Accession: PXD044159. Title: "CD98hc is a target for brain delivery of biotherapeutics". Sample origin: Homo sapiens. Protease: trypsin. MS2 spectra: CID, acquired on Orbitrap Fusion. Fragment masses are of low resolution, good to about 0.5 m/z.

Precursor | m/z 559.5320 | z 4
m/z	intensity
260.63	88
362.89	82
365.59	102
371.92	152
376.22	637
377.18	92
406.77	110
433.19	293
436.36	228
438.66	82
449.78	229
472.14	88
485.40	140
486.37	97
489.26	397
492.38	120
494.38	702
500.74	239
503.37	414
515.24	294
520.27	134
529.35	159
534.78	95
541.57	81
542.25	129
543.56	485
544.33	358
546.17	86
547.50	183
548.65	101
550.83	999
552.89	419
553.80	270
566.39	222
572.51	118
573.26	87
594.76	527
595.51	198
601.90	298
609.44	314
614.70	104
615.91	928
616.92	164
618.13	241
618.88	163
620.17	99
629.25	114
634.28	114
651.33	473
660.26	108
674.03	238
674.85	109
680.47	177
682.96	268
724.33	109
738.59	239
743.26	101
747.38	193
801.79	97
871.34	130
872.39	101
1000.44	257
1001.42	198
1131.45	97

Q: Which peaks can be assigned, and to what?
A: 376.22 y1 +K(tmt), 433.19 y2 +G, 520.27 y3 +S, 634.28 y4 +N, 552.89 y8(2+), 682.96 y10(2+) +EM, 515.24 b6, 629.25 b8 +GG, 871.34 b10 +LE, 436.36 b10(2+), 1000.44 b11 +E, 500.74 b11(2+), 1131.45 b12 +M, 566.39 b12(2+), 615.91 b13(2+) +V, 680.47 b14(2+) +E, 724.33 b9-H2O, 503.37 y7(2+) or y3-NH3, 747.38 y5 or y11(2+), 377.18 y1 iso1, 1001.42 b11 iso1

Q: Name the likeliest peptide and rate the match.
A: VAGTGEGGLEEMVEELNSGK(tmt) (99%)

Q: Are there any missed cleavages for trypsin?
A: Count: 0.

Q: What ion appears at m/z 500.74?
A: The m/z 500.74 peak is b11(2+), meaning the first 11 residues (VAGTGEGGLEE), charge 2+.

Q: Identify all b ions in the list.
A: b6, b8, b10, b11, b12, b13 and b14.